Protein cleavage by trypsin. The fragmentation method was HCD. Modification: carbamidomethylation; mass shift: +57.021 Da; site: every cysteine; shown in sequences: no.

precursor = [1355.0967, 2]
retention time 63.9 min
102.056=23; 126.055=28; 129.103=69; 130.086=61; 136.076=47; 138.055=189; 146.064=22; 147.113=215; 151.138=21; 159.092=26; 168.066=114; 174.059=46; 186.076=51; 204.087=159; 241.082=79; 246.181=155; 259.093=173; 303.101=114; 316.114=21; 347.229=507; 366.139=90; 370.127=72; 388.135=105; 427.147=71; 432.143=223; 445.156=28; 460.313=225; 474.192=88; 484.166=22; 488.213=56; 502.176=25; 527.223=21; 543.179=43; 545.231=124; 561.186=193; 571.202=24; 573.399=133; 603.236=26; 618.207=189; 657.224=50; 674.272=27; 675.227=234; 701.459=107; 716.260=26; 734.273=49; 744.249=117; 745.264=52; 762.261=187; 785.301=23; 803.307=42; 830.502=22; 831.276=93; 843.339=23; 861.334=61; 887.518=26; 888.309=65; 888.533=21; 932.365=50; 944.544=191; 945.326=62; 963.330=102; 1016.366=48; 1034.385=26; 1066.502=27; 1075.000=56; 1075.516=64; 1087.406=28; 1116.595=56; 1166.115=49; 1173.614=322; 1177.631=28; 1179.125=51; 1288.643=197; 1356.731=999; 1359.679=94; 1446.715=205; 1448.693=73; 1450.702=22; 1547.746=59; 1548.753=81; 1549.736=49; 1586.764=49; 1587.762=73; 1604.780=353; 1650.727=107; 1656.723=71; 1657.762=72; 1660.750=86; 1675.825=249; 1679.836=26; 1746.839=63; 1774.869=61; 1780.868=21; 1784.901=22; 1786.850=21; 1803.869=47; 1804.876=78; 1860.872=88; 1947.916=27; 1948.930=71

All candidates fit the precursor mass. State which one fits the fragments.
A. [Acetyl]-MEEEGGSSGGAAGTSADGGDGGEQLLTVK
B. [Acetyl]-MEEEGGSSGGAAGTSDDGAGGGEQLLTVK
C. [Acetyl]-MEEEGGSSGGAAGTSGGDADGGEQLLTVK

A, i.e. [Acetyl]-MEEEGGSSGGAAGTSADGGDGGEQLLTVK. Matched ions (b and y): 31 for A, 28 for B and 28 for C.

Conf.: 99%
Fragment assignments:
147.113: y1
246.181: y2
347.229: y3
460.313: y4
573.399: y5
701.459: y6
830.502: y7
887.518: y8
944.544: y9
1116.595: y11
1173.614: y12
1288.643: y13
1359.679: y14
1446.715: y15
1547.746: y16
1604.780: y17
1675.825: y18
1746.839: y19
1803.869: y20
1860.872: y21
1947.916: y22
1075.000: y25^2
174.059: b1
303.101: b2
432.143: b3
561.186: b4
618.207: b5
675.227: b6
762.261: b7
963.330: b10
1034.385: b11
129.103: y1-H2O
130.086: y1-NH3
1586.764: y17-H2O
1587.762: y17-NH3
1786.850: y20-NH3
1066.502: y25-NH3^2
543.179: b4-H2O
657.224: b6-H2O
744.249: b7-H2O
831.276: b8-H2O
888.309: b9-H2O
945.326: b10-H2O
1016.366: b11-H2O
1087.406: b12-H2O
146.064: a1
241.082: EE-H2O internal
259.093: EE internal
316.114: EEG internal
370.127: EEE-H2O internal
388.135: EEE internal
445.156: EEEG internal
102.056: immonium E
1548.753: y16 13C
1804.876: y20 13C